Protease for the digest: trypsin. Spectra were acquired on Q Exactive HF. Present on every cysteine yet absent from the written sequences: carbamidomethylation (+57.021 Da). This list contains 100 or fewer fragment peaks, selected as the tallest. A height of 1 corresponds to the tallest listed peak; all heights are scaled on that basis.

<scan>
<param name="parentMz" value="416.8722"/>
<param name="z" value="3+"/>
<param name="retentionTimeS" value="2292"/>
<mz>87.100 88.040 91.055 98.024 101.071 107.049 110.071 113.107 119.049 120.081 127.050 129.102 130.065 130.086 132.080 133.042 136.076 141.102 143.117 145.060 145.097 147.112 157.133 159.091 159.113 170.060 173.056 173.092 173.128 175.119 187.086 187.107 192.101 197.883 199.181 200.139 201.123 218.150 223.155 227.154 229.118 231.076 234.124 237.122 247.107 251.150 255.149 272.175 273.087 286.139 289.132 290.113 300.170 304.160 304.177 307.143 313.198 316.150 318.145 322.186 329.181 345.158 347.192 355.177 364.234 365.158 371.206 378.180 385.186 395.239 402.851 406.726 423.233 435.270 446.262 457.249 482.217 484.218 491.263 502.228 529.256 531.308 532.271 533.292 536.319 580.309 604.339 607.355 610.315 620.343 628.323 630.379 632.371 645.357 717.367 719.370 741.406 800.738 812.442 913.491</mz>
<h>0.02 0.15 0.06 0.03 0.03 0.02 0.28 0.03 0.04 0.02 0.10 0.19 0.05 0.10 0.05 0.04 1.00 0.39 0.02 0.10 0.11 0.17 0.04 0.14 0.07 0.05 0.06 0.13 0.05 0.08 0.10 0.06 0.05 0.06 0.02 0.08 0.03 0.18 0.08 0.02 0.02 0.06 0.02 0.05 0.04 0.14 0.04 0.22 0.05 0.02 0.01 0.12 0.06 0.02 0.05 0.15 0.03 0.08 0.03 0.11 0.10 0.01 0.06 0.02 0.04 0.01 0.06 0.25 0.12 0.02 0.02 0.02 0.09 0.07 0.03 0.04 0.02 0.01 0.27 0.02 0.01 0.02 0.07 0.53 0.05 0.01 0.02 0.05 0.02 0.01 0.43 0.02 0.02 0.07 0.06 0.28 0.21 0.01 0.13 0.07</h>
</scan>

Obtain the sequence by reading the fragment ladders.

With m/z 416.8722 and charge 3+, the precursor has a neutral mass of 1247.595 Da.

The y-ion series, read from the C-terminus, with a start of 19.018 (water plus a proton):
y1 147.112: +128.094 = K
y2 307.143: +160.031 = C(+57.02)
y3 378.180: +71.037 = A
y4 491.263: +113.083 = L/I
y5 628.323: +137.060 = H
y6 741.406: +113.083 = L/I
y7 812.442: +71.036 = A
y8 913.491: +101.049 = T
The whole peptide (MH+) lies 335.11 above the last y ion, matching a gap, not read here

What the steps support is {335.11}TALHLACK; they leave the rest open. L stands for leucine or isoleucine, which have the same mass.

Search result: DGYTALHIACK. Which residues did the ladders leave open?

335.11 Da is DGY, whose residues add up to 335.112.
Calculated mass 1247.597 Da; observed 1247.595 Da.

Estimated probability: 99%
Assigned peaks:
88.040	a1
110.071	imm(H)
129.102	y1-18
130.086	y1-17
133.042	imm(C(cam))
136.076	imm(Y)
145.060	a2
145.097	internal TA-28
147.112	y1
173.056	b2
173.092	internal TA
223.155	internal LH-28
251.150	internal LH
289.132	y2-18
290.113	y2-17
307.143	y2
322.186	internal ALH
345.158	internal IAC
364.234	internal LHI
371.206	y6^2
378.180	y3
406.726	y7^2
423.233	internal TALH
435.270	internal ALHI
457.249	y8^2
482.217	internal HIAC
491.263	y4
628.323	y5
741.406	y6
812.442	y7
913.491	y8
Another precursor seems to contribute: LWSVEAK, charge 2, m/z 416.73; its peaks: y2 218.150, b2 300.170, y3 347.192, y4 446.262, y5 533.292, y6 719.370